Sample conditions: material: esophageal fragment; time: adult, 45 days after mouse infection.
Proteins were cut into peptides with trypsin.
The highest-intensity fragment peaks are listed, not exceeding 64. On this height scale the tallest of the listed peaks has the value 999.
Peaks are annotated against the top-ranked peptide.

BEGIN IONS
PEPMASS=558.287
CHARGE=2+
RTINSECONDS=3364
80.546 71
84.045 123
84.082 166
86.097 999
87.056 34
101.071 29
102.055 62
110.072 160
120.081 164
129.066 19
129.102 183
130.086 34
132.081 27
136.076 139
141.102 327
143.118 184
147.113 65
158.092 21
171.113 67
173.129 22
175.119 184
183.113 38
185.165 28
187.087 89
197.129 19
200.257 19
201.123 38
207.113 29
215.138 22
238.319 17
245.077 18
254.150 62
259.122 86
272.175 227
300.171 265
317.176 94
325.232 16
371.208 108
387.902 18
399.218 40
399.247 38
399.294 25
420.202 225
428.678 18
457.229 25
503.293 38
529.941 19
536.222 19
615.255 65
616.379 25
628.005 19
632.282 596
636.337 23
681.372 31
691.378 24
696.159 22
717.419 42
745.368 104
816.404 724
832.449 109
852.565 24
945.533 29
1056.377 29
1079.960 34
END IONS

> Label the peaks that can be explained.
| m/z | ion |
|---|---|
| 86.097 | Imm-L/I |
| 87.056 | Imm-N |
| 158.092 | y1-NH3 |
| 175.119 | y1 |
| 272.175 | a2 |
| 300.171 | b2 |
| 371.208 | b3 |
| 420.202 | y3 |
| 615.255 | y5-NH3 |
| 632.282 | y5 |
| 745.368 | y6 |
| 816.404 | y7 |

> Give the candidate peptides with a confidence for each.
LWALPDNMR
Estimated confidence: high
Could also be: none close

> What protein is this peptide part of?
SH2 domain-containing protein (A0A5K4FAP3), residues 1456 to 1464 (other genes whose proteins hold it: 1).